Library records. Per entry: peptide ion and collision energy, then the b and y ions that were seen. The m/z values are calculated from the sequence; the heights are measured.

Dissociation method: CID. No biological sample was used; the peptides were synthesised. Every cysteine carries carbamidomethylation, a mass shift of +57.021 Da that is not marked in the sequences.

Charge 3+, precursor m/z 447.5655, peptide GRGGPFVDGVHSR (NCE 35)
mz[136.079]=19 <b3(2+)>
mz[175.119]=77 <y1>
mz[200.109]=308 <y3(2+)>
mz[213.116]=38 <b5(2+)>
mz[249.643]=77 <y4(2+)>
mz[262.151]=308 <y2>
mz[278.154]=827 <y5(2+)>
mz[286.651]=135 <b6(2+)>
mz[328.173]=38 <b4>
mz[336.185]=654 <b7(2+)>
mz[385.201]=250 <y7(2+)>
mz[393.698]=212 <b8(2+)>
mz[399.210]=904 <y3>
mz[422.209]=135 <b9(2+)>
mz[425.226]=58 <b5>
mz[458.735]=19 <y8(2+)>
mz[471.743]=96 <b10(2+)>
mz[498.278]=154 <y4>
mz[540.273]=308 <b11(2+)>
mz[555.300]=481 <y5>
mz[564.283]=38 <y11(2+)>
mz[572.294]=942 <b6>
mz[583.789]=58 <b12(2+)>
mz[670.327]=1000 <y6>
mz[671.362]=635 <b7>
mz[769.395]=77 <y7>
mz[786.389]=442 <b8>
mz[843.411]=212 <b9>
mz[942.479]=96 <b10>

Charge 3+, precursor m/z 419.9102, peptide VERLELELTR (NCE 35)
mz[175.119]=120 <y1>
mz[195.129]=60 <y3(2+)>
mz[229.118]=100 <b2>
mz[249.655]=30 <b4(2+)>
mz[259.650]=40 <y4(2+)>
mz[276.167]=370 <y2>
mz[314.177]=290 <b5(2+)>
mz[316.192]=290 <y5(2+)>
mz[370.719]=450 <b6(2+)>
mz[380.714]=20 <y6(2+)>
mz[385.219]=70 <b3>
mz[389.251]=1000 <y3>
mz[435.240]=370 <b7(2+)>
mz[437.256]=10 <y7(2+)>
mz[491.782]=130 <b8(2+)>
mz[498.303]=70 <b4>
mz[515.306]=550 <y8(2+)>
mz[518.293]=740 <y4>
mz[542.306]=40 <b9(2+)>
mz[579.828]=730 <y9(2+)>
mz[627.346]=460 <b5>
mz[631.377]=220 <y5>
mz[740.430]=220 <b6>
mz[869.473]=90 <b7>

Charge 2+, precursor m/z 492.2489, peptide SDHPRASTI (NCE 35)
mz[203.066]=20 <b2>
mz[233.150]=30 <y2>
mz[320.182]=20 <y3>
mz[322.690]=310 <y6(2+)>
mz[340.125]=260 <b3>
mz[376.178]=40 <b7(2+)>
mz[391.219]=1000 <y4>
mz[426.702]=160 <b8(2+)>
mz[437.178]=20 <b4>
mz[547.320]=40 <y5>
mz[593.279]=10 <b5>
mz[644.373]=950 <y6>
mz[751.348]=40 <b7>
mz[781.432]=40 <y7>
mz[852.396]=30 <b8>

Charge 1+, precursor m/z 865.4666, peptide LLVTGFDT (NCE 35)
mz[326.244]=50 <b3>
mz[382.161]=40 <y3>
mz[427.292]=150 <b4>
mz[439.182]=50 <y4>
mz[484.313]=160 <b5>
mz[540.230]=760 <y5>
mz[631.381]=740 <b6>
mz[639.298]=460 <y6>
mz[746.408]=1000 <b7>
mz[752.383]=10 <y7>

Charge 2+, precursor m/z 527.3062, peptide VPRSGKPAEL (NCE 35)
mz[197.128]=60 <b2>
mz[261.145]=20 <y2>
mz[332.182]=10 <y3>
mz[353.230]=40 <b3>
mz[361.719]=70 <b7(2+)>
mz[397.238]=180 <b8(2+)>
mz[429.234]=390 <y4>
mz[440.262]=20 <b4>
mz[461.759]=1000 <b9(2+)>
mz[477.772]=340 <y9(2+)>
mz[497.283]=70 <b5>
mz[614.351]=10 <y6>
mz[625.378]=680 <b6>
mz[701.383]=50 <y7>
mz[722.431]=30 <b7>
mz[793.468]=150 <b8>
mz[857.484]=10 <y8>
mz[922.510]=20 <b9>
mz[954.537]=20 <y9>

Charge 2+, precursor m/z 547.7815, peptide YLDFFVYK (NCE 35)
mz[277.155]=210 <b2>
mz[310.176]=40 <y2>
mz[392.182]=70 <b3>
mz[409.245]=20 <y3>
mz[539.250]=60 <b4>
mz[556.313]=40 <y4>
mz[703.381]=100 <y5>
mz[785.387]=30 <b6>
mz[818.408]=1000 <y6>
mz[931.492]=60 <y7>
mz[948.450]=20 <b7>

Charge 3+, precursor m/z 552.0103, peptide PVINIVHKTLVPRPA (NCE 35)
mz[187.108]=20 <y2>
mz[197.128]=70 <b2>
mz[310.213]=30 <b3>
mz[343.209]=20 <y3>
mz[387.237]=30 <b7(2+)>
mz[424.255]=30 <b4>
mz[440.262]=270 <y4>
mz[441.282]=160 <y8(2+)>
mz[451.285]=200 <b8(2+)>
mz[501.808]=120 <b9(2+)>
mz[509.811]=100 <y9(2+)>
mz[537.340]=100 <b5>
mz[539.330]=100 <y5>
mz[558.350]=60 <b10(2+)>
mz[559.346]=40 <y10(2+)>
mz[607.885]=300 <b11(2+)>
mz[615.888]=30 <y11(2+)>
mz[636.408]=50 <b6>
mz[652.414]=190 <y6>
mz[672.909]=100 <y12(2+)>
mz[729.451]=1000 <y13(2+)>
mz[734.462]=270 <b13(2+)>
mz[753.462]=220 <y7>
mz[773.467]=70 <b7>
mz[778.985]=170 <y14(2+)>
mz[782.988]=60 <b14(2+)>
mz[881.557]=40 <y8>
mz[901.562]=40 <b8>
mz[1018.616]=50 <y9>